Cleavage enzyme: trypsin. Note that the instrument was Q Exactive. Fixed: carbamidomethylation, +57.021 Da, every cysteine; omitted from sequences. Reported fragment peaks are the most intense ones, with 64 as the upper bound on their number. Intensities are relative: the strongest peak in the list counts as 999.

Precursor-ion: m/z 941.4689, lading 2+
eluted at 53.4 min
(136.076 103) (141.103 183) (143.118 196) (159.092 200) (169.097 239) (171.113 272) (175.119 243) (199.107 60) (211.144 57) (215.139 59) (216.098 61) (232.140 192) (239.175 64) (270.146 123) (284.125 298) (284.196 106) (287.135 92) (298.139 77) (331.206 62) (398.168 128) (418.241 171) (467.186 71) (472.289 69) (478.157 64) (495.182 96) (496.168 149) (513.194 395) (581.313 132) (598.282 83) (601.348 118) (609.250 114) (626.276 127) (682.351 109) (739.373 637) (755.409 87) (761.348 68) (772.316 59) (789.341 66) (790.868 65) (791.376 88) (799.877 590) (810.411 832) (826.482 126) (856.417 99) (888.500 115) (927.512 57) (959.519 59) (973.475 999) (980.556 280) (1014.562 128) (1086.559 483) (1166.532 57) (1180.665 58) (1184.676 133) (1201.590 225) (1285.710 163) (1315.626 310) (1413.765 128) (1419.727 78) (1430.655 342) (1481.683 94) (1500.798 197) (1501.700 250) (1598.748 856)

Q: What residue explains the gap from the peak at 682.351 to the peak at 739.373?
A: The residue mass of glycine (G) is 57.021, which matches the gap of 57.022.

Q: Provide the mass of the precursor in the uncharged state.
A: The calculation (m/z − 1.00728) × 2 returns 1880.923 Da.

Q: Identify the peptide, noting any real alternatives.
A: {"GLLPADNDLYAGTYSVGR": "99%"}

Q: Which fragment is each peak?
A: 175.119: y1, 232.140: y2, 331.206: y3, 418.241: y4, 682.351: y6, 739.373: y7, 810.411: y8, 973.475: y9, 1086.559: y10, 1201.590: y11, 1315.626: y12, 1430.655: y13, 1501.700: y14, 1598.748: y15, 799.877: y15²⁺, 856.417: y16²⁺, 171.113: b2, 284.196: b3, 790.868: y15-H2O²⁺, 143.118: a2, 141.103: internal PA-CO, 169.097: internal PA, 211.144: internal LP, 284.125: internal PAD, 398.168: internal PADN, 513.194: internal PADND, 626.276: internal PADNDL, 136.076: imm(Y), 791.376: y15-H2O²⁺ iso1

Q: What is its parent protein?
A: site-specific DNA-methyltransferase (adenine-specific) (FRAAL0249, Q0RU18), residues 373 to 390.